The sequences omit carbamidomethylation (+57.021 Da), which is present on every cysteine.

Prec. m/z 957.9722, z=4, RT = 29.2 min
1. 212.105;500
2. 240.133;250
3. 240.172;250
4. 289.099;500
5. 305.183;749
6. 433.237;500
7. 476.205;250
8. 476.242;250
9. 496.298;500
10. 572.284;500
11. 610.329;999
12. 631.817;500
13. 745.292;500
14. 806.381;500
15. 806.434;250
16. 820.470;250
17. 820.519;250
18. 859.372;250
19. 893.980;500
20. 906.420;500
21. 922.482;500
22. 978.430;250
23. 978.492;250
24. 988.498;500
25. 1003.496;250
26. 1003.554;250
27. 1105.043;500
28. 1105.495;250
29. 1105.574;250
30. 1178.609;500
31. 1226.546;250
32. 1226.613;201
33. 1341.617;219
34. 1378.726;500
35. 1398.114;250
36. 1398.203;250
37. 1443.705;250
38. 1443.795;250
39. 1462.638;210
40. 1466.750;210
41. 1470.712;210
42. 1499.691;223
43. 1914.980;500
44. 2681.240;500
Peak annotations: y3 (305.183), y13 (1443.705), y15^2+ (806.381), y17^2+ (906.420), y25 (2681.240), b5 (572.284), b9 (922.482), int APA (240.133)
Top candidate: IVCQAPVPGILNDPIVESDEAPADKVCYGLSTDGTK [0.60]
Observed mass: 3827.860 Da

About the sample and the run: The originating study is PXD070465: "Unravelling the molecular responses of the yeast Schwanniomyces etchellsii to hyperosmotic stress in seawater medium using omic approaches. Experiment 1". Cells lysed, protein cleaned on 1D SDS-PAGE gel, trypsin digestion; nanoLC C18, 45 min gradient, TripleTOF 6600plus in SWATH mode, spectral library from gel slices. Conditions of this sample: organism: Schwanniomyces etchellsii; strain: CECT 11406; material: yeast cells. The proteins underwent trypsin digestion. Instrument: TripleTOF 6600+.